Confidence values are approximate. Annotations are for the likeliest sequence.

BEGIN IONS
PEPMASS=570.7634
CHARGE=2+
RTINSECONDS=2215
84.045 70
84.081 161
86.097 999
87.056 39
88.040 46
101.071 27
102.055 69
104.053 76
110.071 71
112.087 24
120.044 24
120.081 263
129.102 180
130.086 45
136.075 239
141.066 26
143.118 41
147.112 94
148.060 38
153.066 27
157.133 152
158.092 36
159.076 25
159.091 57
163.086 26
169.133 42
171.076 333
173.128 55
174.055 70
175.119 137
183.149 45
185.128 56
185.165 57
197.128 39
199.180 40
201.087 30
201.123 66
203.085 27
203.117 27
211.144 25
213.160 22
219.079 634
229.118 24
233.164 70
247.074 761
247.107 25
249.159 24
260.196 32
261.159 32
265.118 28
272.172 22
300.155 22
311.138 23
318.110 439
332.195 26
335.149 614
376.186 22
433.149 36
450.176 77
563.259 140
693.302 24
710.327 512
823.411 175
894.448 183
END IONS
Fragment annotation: {"175.119": "y1 +R", "335.149": "y2 +C(+57.02)", "450.176": "y3 +D", "563.259": "y4 +L", "710.327": "y5 +F", "823.411": "y6 +I", "894.448": "y7 +A", "247.074": "b2 +DM", "318.110": "b3 +A", "158.092": "y1-NH3", "433.149": "y3-NH3", "693.302": "y5-NH3", "88.040": "a1", "219.079": "a2", "157.133": "internal AI-CO", "185.128": "internal AI", "201.123": "internal LD-CO", "203.085": "internal MA", "229.118": "internal LD", "233.164": "internal IF-CO", "261.159": "internal IF", "332.195": "internal AIF", "376.186": "internal FLD", "86.097": "L/I immonium", "104.053": "M immonium", "112.087": "R-NH3 immonium", "120.081": "F immonium"}
Best match: DMAIFLDC(+57.02)R - confident
Mods: carbamidomethylation on C8; Intensity explained: 72%; Bond coverage: 7 of 8; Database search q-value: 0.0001; Order not fixed by the main ion series: D1-M2

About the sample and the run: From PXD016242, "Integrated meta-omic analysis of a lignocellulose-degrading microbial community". Sample details: organism: SEM1b microbial consortium (Ruminiclostridium thermocellum, Coprothermobacter proteolyticus, Methanothermobacter thermautotrophicus and others); material: cells from culture; medium: spruce cellulose medium; time: 13 h. The protease used was trypsin. MS/MS on Q Exactive, fragmentation by HCD.